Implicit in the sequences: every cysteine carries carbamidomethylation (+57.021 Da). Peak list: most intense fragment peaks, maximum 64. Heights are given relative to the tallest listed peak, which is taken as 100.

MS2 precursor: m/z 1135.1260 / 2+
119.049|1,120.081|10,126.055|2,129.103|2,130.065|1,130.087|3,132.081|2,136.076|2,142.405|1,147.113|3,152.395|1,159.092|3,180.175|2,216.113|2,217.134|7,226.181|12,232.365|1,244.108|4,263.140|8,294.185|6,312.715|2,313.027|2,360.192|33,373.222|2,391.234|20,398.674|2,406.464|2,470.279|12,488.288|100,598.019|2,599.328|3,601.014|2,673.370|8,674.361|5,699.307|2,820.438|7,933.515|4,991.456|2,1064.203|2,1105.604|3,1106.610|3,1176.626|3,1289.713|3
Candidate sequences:
1) GWFYTLLVLATALFGQPPFK - secure, 99%
PTMs: none
Formula: C115H165N23O25
Error: +1.2 ppm
Cleavages seen: 12 of 19
Protein match: Isoleucine--tRNA ligase, cytoplasmic (IARS1, P41252)
Location: 566-585
Explained peaks: [(120.081, "immonium F"), (129.103, "y1-18"), (130.087, "y1-17"), (136.076, "immonium Y"), (147.113, "y1"), (159.092, "immonium W"), (216.113, "a2"), (244.108, "b2"), (294.185, "y2"), (373.222, "y3-18"), (391.234, "y3"), (470.279, "y4-18"), (488.288, "y4"), (599.328, "y5-17"), (673.370, "y6"), (820.438, "y7"), (933.515, "y8"), (1105.604, "y10"), (1106.610, "y19^2"), (1176.626, "y11"), (1289.713, "y12")]

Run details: Origin (species): Homo sapiens. Digestion was done with trypsin. Fragmented using HCD.